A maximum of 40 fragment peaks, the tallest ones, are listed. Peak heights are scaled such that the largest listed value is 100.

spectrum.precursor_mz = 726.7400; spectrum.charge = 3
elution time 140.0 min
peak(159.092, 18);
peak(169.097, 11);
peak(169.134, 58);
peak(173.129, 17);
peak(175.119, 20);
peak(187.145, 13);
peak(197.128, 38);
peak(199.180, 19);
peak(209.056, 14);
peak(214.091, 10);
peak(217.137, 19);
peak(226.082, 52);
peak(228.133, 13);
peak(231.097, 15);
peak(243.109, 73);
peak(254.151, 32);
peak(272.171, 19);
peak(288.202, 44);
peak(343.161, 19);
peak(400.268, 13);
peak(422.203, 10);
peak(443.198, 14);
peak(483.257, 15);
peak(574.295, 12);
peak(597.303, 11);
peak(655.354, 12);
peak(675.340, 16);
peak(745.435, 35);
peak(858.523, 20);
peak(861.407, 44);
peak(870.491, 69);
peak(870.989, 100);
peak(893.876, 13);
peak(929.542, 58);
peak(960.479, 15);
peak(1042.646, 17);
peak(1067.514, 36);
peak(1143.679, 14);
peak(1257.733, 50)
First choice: NQPVPASNINTLAITMLKPR
Confidence: 99%
Chemical formula: C95H164N28O28S
Monoisotopic mass: 2177.1991 Da
Explained intensity: 64%
Protein match: Histone acetyltransferase RTT109 (RTT109, Q07794)
Location: 408-427
Residues the ladder does not order: N1-Q2, P3-V4, P5-I9, T15-L17
Marked peaks:
- int. PA, 169.097
- int. PV-CO, 169.134
- y1, 175.119
- int. PV, 197.128
- b2-NH3, 226.082
- int. NI, 228.133
- b2, 243.109
- y2, 272.171
- y3, 400.268
- b4-NH3, 422.203
- int. PASNI, 483.257
- y6, 745.435
- y7, 858.523
- y16^2, 870.491
- y16^2+i, 870.989
- y8, 929.542
- y9, 1042.646
- y10, 1143.679
- y11, 1257.733

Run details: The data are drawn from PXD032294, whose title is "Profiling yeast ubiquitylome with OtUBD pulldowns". The analysed material came from Saccharomyces cerevisiae. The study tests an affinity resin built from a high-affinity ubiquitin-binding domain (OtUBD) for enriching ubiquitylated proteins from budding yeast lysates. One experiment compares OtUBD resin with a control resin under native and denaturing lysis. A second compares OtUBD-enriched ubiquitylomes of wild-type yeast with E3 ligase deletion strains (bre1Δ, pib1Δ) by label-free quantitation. The sample: material: whole cell lysate, affinity pulldown eluate; medium: YPD; time: mid-exponential phase. Cleavage enzyme: trypsin. Source instrument: Q Exactive.